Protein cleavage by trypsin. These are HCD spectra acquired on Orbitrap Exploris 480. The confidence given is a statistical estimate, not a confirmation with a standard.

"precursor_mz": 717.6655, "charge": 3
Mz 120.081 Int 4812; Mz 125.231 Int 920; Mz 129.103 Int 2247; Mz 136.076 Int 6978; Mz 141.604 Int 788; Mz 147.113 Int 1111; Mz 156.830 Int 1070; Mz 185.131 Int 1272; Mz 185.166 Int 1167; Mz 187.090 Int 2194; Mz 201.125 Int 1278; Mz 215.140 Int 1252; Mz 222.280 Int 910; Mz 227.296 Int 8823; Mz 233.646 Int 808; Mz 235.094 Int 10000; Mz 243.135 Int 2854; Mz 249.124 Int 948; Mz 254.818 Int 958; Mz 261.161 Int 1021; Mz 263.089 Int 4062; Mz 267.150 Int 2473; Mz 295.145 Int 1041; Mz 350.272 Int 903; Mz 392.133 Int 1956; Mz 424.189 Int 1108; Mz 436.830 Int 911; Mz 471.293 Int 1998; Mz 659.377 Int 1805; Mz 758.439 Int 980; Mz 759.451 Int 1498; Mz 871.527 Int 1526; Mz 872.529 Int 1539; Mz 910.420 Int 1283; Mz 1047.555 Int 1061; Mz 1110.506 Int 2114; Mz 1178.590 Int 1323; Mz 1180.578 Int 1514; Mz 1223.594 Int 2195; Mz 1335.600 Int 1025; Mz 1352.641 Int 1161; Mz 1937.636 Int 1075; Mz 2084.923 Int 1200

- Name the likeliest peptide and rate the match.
  C[+45.9877]LELFFEIAENKEDYNK (99%)

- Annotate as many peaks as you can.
  120.081 is immonium F; 129.103 is y1-H2O; 136.076 is immonium Y; 147.113 is y1; 185.131 is internal-IA; 215.140 is internal-LE-CO; 235.094 is a2; 243.135 is internal-LE; 261.161 is y2; 263.089 is b2; 267.150 is internal-FF-CO; 295.145 is internal-FF; 392.133 is b3; 424.189 is internal-FFE; 910.420 is y7; 1110.506 is y9; 1223.594 is y10; 1335.600 is y11-NH3; 1352.641 is y11